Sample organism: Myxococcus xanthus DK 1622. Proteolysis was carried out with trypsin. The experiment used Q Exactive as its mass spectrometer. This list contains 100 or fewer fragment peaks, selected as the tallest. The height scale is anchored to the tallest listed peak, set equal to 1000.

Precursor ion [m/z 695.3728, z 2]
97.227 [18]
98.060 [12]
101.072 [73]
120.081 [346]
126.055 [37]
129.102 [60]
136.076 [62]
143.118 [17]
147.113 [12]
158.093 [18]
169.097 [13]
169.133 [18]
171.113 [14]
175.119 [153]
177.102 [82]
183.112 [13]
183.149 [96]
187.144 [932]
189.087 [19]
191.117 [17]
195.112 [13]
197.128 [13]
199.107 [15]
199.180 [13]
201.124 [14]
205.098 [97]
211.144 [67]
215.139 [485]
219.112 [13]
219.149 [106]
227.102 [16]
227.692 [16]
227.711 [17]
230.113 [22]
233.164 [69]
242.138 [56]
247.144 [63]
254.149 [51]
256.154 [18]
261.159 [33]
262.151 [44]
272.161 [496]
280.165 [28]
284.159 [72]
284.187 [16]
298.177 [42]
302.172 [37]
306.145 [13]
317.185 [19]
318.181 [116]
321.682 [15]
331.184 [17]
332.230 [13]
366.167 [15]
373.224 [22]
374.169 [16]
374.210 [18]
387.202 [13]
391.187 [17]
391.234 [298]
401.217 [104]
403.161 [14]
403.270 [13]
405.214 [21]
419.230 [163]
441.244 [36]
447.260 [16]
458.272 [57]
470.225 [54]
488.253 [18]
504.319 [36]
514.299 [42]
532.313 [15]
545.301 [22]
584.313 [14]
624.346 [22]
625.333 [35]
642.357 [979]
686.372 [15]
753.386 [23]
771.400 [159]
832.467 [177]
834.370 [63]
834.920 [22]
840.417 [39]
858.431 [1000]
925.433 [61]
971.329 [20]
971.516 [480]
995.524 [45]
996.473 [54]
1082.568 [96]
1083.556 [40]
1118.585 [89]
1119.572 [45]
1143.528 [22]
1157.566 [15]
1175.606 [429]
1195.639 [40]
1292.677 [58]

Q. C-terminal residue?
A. That is arginine (R).

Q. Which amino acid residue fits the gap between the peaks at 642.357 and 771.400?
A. The distance between the peaks is 129.043, which fits the residue mass of glutamate (E), 129.043.

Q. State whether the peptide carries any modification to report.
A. None to report.

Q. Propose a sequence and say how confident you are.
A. TLGFISEPSPVSR
Assignment confidence: 0.99
Competing matches: -

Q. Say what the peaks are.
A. y(1) (175.12), y(2) (262.15), y(4) (458.27), y(5) (545.30), y(6) (642.36), y(6) 2+ (321.68), y(7) (771.40), y(8) (858.43), y(9) (971.52), y(10) (1118.59), y(11) (1175.61), b(2) (215.14), b(3) (272.16), b(4) (419.23), b(5) (532.31), y(1)-NH3 (158.09), y(4)-NH3 (441.24), y(6)-H2O (624.35), y(6)-NH3 (625.33), y(7)-H2O (753.39), y(8)-H2O (840.42), b(2)-H2O (197.13), b(3)-H2O (254.15), b(4)-H2O (401.22), b(5)-H2O (514.30), a(2) (187.14), a(4) (391.23), a(5) (504.32), prec-H2O 2+ (686.37), LG-CO internal (143.12), LG internal (171.11), GF-CO internal (177.10), IS-H2O internal (183.11), EP-CO internal (199.11), IS internal (201.12), GF internal (205.10), EP internal (227.10), FI-CO internal (233.16), FI internal (261.16), SPV internal (284.16), LGF internal (318.18), GFIS internal (405.21), F immonium (120.08)